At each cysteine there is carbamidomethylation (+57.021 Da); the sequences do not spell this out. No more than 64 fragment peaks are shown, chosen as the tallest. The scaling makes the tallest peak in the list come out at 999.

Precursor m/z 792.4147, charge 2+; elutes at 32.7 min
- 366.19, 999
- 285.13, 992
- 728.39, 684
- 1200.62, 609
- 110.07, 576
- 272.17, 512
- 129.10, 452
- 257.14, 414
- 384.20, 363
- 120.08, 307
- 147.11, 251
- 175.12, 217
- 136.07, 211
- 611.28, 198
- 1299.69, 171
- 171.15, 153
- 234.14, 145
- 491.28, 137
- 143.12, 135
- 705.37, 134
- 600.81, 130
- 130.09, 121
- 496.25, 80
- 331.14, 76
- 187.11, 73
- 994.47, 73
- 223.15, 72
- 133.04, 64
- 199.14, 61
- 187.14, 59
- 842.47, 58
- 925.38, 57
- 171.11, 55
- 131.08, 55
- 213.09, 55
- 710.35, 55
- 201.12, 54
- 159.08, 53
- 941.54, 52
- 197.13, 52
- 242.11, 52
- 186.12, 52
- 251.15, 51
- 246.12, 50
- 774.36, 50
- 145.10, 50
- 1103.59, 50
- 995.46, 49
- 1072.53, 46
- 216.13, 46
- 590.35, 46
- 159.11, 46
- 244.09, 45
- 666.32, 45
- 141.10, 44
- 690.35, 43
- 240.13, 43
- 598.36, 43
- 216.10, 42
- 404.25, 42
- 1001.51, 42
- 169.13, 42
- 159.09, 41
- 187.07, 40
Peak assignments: [(147.11, "y1"), (234.14, "y2"), (404.25, "y4"), (491.28, "y5"), (590.35, "y6"), (705.37, "y7"), (1200.62, "y12"), (600.81, "y12^2"), (1299.69, "y13"), (285.13, "b2"), (384.20, "b3"), (666.32, "b6"), (994.47, "b9"), (129.10, "y1-18"), (130.09, "y1-17"), (216.13, "y2-18"), (366.19, "b3-18"), (710.35, "b14-18^2"), (257.14, "a2"), (143.12, "internal GI-28"), (159.11, "internal VS-28"), (169.13, "internal VP-28"), (171.11, "internal GI"), (187.11, "internal VS"), (197.13, "internal VP"), (201.12, "internal IS"), (496.25, "internal PGQNV"), (611.28, "internal PGQNVD"), (110.07, "Imm-H"), (120.08, "Imm-F")]
Possible sequences:
1. HFVPGQNVDVSGISK (prob. 99%)
Theoretical neutral mass: 1582.8104 Da | Error: +2.8 ppm | Intensity explained: 68% | Bond coverage: 9 of 14 | Protein match: Large ribosomal subunit protein uL3m (PTTT1_LOCUS45416, A0A8J9SEJ7) | Protein positions: 120-134 | Organism: Phaeodactylum tricornutum | Precursor neutral mass: 1582.815 Da | Order taken from the database: H1-F2, P4-Q6, N7-V8, G12-I13

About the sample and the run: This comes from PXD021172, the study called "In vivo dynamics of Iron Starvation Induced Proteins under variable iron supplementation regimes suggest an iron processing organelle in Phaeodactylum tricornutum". organism=Phaeodactylum tricornutum. Recorded for this sample: material: cells. Protein digestion was performed with trypsin. The spectra were recorded on Q Exactive Plus.